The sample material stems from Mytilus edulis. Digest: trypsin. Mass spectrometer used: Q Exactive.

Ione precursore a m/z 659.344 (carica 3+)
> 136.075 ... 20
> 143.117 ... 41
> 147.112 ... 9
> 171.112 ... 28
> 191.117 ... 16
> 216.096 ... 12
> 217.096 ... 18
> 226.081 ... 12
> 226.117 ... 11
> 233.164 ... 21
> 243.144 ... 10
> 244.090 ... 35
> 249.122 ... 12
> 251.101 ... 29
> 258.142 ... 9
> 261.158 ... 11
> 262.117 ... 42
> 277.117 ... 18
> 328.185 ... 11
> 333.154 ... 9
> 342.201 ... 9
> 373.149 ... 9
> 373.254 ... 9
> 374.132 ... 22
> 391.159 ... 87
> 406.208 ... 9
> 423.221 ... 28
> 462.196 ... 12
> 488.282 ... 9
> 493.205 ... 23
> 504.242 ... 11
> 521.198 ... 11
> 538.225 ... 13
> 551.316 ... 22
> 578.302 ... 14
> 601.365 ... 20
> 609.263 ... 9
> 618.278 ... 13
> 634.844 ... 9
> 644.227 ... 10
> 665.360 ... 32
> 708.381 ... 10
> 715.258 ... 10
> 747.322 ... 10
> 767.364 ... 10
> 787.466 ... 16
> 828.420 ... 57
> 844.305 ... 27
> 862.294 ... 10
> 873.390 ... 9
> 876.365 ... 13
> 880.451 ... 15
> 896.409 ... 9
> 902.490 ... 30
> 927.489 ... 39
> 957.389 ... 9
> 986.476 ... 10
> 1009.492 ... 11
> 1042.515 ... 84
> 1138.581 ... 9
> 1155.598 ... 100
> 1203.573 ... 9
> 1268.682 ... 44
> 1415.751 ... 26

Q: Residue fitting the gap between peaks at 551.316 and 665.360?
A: Gap: 114.044 | Match: asparagine (N) | Residue mass: 114.043

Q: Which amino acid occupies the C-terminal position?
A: That is lysine (K).

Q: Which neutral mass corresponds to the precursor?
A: 1975.010 Da, found by subtracting 1.00728 from the m/z and multiplying the difference by 3.

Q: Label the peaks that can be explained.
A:
147.112  y1
423.221  y3
551.316  y4
665.360  y5
828.420  y6
927.489  y7
1042.515  y8
1155.598  y9
578.302  y9++
1268.682  y10
634.844  y10++
1415.751  y11
708.381  y11++
171.112  b2
258.142  y2-H2O
1138.581  y9-NH3
143.117  a2
216.096  internal NE-CO
226.081  internal NE-H2O
233.164  internal FI-CO
243.144  internal NK
244.090  internal NE
249.122  internal EF-CO
261.158  internal FI
262.117  internal FN
277.117  internal EF
328.185  internal LDV
333.154  internal AFN
342.201  internal ILD
373.149  internal FNE-H2O
391.159  internal FNE
406.208  internal YNK
462.196  internal AFNE
504.242  internal NEFI
538.225  internal FNEF
136.075  immonium Y

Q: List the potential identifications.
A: VAFNEFILDVYNKFEK, firm

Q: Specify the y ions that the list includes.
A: y1, y3, y4, y5, y6, y7, y8, y9, y10 and y11.